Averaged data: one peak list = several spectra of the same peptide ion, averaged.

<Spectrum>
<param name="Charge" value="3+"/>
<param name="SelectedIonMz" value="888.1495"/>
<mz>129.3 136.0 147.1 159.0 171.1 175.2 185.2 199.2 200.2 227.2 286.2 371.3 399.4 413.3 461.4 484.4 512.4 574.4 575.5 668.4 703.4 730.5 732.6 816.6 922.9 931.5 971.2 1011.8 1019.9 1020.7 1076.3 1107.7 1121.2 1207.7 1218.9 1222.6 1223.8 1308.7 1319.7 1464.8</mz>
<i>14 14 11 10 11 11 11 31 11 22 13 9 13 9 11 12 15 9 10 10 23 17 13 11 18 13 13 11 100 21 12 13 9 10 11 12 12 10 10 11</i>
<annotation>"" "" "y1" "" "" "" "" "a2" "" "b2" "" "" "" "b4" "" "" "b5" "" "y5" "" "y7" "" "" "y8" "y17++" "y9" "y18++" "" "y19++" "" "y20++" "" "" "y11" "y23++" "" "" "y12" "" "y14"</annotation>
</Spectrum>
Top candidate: LLADVIPPHEIGVTFEDIGALESVK - very high, 99%
Molecular formula: C122H196N28O38; Explained intensity: 55%; Stretches of unproven order: A3-D4, H9-I11, G12-V13, F15-E16, G19-A20, L21-V24

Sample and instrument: Organism(s): Zea mays. The technique used to fragment the peptides was HCD. The fragment scans are low resolution (about ±0.5 m/z).